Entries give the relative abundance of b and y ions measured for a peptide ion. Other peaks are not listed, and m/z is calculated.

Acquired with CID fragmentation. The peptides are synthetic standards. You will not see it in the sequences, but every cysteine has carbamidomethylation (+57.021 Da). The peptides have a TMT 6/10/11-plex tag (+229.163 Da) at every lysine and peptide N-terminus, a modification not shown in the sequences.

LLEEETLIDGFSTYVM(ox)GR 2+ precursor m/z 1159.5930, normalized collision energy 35
456.338;0.06 b2
585.381;0.19 b3
714.424;0.12 b4
843.466;0.19 b5
944.514;0.25 b6
1033.477;0.62 y9
1057.598;0.31 b7
1148.504;0.06 y10
1170.682;0.19 b8
1261.588;0.12 y11
1285.709;1.00 b9
1374.672;0.06 y12
1475.720;0.12 y13
1489.799;0.06 b11

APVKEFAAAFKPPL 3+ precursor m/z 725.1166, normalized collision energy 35
229.155;0.05 y2
301.207;0.11 b1
326.207;0.21 y3
427.797;0.03 b4(2+)
492.318;0.23 b5(2+)
497.328;0.01 b3
565.852;0.19 b6(2+)
601.371;0.40 b7(2+)
636.889;0.26 b8(2+)
672.408;0.28 b9(2+)
683.465;0.14 y4
745.942;0.09 b10(2+)
830.534;0.14 y5
839.011;0.03 y11(2+)
888.545;0.01 y12(2+)
901.571;0.15 y6
924.571;1.00 b11(2+)
937.071;0.50 y13(2+)
972.608;0.23 y7
973.098;0.09 b12(2+)
983.629;0.01 b5
1043.645;0.08 y8
1190.714;0.04 y9
1201.734;0.01 b7
1272.772;0.01 b8
1319.756;0.01 y10
1343.809;0.02 b9
1490.877;0.02 b10

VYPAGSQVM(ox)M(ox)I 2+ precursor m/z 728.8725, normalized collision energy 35
279.137;0.12 y2
329.239;0.15 b1
426.173;0.32 y3
492.302;1.00 b2
525.241;0.16 y4
653.300;0.12 y5
660.392;0.26 b4
717.413;0.06 b5
740.332;0.04 y6
797.353;0.19 y7
804.445;0.16 b6
932.504;0.26 b7
965.443;0.86 y9
1031.572;0.58 b8
1128.506;0.15 y10
1178.608;0.31 b9

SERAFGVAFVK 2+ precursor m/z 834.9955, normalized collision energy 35
317.202;0.08 b1
376.276;0.95 y1
439.240;0.02 b6(2+)
446.245;0.14 b2
475.344;0.25 y2
488.774;0.05 b7(2+)
524.293;0.05 b8(2+)
597.827;0.34 b9(2+)
602.346;0.23 b3
612.377;1.00 y9(2+)
622.413;0.33 y3
647.361;0.09 b10(2+)
673.383;0.05 b4
676.898;0.16 y10(2+)
693.450;0.30 y4
792.518;0.27 y5
820.451;0.19 b5
849.540;0.23 y6
877.473;0.06 b6
976.541;0.28 b7
996.608;0.14 y7
1047.578;0.27 b8
1067.645;0.33 y8
1194.647;0.27 b9
1223.746;0.05 y9
1293.715;0.34 b10

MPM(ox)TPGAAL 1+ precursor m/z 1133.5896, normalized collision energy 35
361.211;0.10 b1
428.250;0.24 y5
458.263;0.02 b2
529.298;0.08 y6
605.299;0.07 b3
706.347;0.42 b4
773.386;1.00 y8
803.399;0.01 b5
860.421;0.03 b6
931.458;0.29 b7
1002.495;0.57 b8

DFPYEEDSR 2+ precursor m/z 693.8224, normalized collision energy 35
262.151;0.65 y2
345.197;0.23 b1
377.178;0.08 y3
448.193;0.02 y7(2+)
492.266;0.16 b2
506.221;0.11 y4
521.727;0.01 y8(2+)
589.318;0.05 b3
635.263;0.08 y5
752.382;0.12 b4
798.326;0.04 y6
881.424;0.16 b5
895.379;0.16 y7
1010.467;0.11 b6
1042.448;0.17 y8
1125.494;1.00 b7
1212.526;0.06 b8